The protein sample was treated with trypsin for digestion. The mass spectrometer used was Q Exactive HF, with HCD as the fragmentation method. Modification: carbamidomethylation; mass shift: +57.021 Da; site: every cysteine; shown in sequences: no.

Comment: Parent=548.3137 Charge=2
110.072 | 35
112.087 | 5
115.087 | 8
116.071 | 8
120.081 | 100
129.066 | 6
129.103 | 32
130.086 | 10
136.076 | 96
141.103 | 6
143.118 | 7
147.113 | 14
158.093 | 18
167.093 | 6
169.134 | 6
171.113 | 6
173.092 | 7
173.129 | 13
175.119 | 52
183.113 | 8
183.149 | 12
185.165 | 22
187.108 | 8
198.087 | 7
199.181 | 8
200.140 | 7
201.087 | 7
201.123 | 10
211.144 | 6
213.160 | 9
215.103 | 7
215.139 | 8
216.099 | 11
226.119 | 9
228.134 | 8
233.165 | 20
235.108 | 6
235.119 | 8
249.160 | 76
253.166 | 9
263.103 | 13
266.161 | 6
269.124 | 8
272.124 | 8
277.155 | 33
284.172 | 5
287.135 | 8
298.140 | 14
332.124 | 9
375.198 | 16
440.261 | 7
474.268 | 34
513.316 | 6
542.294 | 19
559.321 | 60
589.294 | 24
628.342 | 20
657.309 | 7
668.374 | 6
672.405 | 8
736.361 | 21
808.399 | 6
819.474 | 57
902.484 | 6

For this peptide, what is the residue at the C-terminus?
Arginine (R).

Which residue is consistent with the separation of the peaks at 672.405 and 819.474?
Gap of 147.069 observed, consistent with residue mass 147.068 for phenylalanine (F).

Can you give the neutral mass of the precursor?
Mass (neutral) 1094.613 Da, computed as (m/z − 1.00728) × 2.

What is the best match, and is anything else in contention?
YIFIPSSIR
How sure: 0.95
Other contenders: nothing close

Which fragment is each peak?
112.09 is immonium R-NH3, 120.08 is immonium F, 136.08 is immonium Y, 158.09 is y1-NH3, 173.13 is SI-CO internal, 175.12 is y1, 183.11 is SI-H2O internal, 183.15 is IP-CO internal, 201.12 is SI internal, 211.14 is IP internal, 249.16 is a2, 272.12 is PSS internal, 277.16 is b2, 542.29 is y5-NH3, 559.32 is y5, 672.41 is y6, 819.47 is y7

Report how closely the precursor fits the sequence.
The expected m/z is 548.3135, making the error +0.4 ppm.